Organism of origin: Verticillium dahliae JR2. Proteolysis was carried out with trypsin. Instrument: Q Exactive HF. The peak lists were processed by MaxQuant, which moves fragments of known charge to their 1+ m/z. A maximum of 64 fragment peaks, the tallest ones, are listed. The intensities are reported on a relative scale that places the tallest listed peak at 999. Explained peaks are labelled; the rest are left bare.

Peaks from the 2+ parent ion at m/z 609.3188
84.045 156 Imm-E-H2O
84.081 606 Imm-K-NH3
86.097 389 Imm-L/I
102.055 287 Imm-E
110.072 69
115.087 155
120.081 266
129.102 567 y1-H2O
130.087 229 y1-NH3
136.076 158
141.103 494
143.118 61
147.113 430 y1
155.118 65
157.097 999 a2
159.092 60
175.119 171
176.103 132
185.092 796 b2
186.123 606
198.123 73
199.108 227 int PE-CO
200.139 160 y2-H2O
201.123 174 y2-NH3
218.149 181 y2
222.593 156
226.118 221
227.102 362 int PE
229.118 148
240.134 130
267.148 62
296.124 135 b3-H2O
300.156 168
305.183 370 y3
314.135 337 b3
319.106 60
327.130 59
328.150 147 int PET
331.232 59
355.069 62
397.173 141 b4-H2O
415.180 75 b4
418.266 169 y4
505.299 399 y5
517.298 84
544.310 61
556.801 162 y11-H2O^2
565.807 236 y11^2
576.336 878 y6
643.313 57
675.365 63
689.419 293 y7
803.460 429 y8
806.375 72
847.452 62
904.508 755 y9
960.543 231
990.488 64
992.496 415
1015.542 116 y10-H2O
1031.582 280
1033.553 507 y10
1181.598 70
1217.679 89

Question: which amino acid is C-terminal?
K (lysine).

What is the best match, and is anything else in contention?
SPETNIASLSAK
Confidence: 90%
Next best: none close

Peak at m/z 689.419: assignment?
m/z 689.419 is due to y7, that is, the last 7 residues (IASLSAK), charge 1+.